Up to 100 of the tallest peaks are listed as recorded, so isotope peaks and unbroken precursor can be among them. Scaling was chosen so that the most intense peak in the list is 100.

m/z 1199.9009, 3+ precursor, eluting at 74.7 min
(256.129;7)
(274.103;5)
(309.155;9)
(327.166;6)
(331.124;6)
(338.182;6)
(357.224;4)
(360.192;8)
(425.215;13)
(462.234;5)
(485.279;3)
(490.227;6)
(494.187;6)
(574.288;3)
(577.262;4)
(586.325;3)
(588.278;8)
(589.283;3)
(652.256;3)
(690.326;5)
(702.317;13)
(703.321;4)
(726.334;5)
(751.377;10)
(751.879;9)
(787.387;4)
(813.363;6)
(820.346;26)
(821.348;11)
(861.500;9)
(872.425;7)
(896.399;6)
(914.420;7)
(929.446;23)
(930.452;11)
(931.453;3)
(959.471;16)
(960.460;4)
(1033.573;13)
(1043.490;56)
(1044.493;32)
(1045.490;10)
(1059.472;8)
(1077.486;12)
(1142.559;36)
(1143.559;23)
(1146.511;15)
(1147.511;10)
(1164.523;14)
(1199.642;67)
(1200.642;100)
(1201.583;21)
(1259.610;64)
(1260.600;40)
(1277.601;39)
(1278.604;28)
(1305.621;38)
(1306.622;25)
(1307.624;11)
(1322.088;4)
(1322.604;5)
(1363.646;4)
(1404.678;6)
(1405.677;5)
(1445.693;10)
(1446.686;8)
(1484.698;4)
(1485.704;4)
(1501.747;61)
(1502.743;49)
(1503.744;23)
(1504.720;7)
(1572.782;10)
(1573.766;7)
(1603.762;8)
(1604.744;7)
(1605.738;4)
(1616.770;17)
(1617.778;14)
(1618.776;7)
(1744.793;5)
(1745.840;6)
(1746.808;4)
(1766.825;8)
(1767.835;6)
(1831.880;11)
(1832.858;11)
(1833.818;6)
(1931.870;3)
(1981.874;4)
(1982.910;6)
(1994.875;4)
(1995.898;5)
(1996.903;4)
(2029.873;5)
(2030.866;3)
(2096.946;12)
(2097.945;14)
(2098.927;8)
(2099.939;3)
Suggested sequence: DSTAITHSTYSLPASAYSQDPVYVNGGLNYSYR
Confidence: 98%
Chemical formula: C159H233N41O55 | Calculated monoisotopic mass: 3596.6696 Da | Protein match: Nucleolar protein 4-like (Nol4l, Q6DIB4) | Species: Mus musculus | Observed mass: 3596.681 Da | Residues whose order the peaks leave open: D1-H7, S8-T9, P13-A14, S15-A16, S18-Q19, G27-L28, Y32-R33
Annotation: 338.18 y(2), 425.22 y(3), 588.28 y(4), 702.32 y(5), 872.43 y(7), 929.45 y(8), 1043.49 y(9), 1142.56 y(10), 1305.62 y(11), 1404.68 y(12), 1501.75 y(13), 751.38 y(13)(2+), 1616.77 y(14), 726.33 b(7), 914.42 b(9), 1077.49 b(10), 1164.52 b(11), 1277.60 b(12), 1445.69 b(14), 1603.76 b(16), 1766.83 b(17), 2096.95 b(20), 1363.65 b(26)(2+), 1059.47 b(10)-H2O, 1146.51 b(11)-H2O, 256.13 int(PAS), 327.17 int(PASA), 331.12 int(SQD), 360.19 int(PVY), 490.23 int(PASAY), 494.19 int(YSQD), 577.26 int(PASAYS), 589.28 y(4)+i, 703.32 y(5)+i, 751.88 y(13)(2+)+i, 930.45 y(8)+i, 931.45 y(8)+2i, 1044.49 y(9)+i, 1045.49 y(9)+2i, 1143.56 y(10)+i, 1147.51 b(11)-H2O+i, 1278.60 b(12)+i, 1306.62 y(11)+i, 1307.62 y(11)+2i, 1405.68 y(12)+i, 1446.69 b(14)+i, 1502.74 y(13)+i, 1503.74 y(13)+2i, 1617.78 y(14)+i, 1618.78 y(14)+2i, 1767.84 b(17)+i, 2097.95 b(20)+i

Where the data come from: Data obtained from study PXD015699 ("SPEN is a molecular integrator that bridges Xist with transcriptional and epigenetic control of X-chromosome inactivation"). Organism(s): Mus musculus. Sample details: material: nuclear extract; extract: GFP-trap immunoprecipitate. Protease used: trypsin. MS instrument: Q Exactive HF-X | fragmentation: HCD.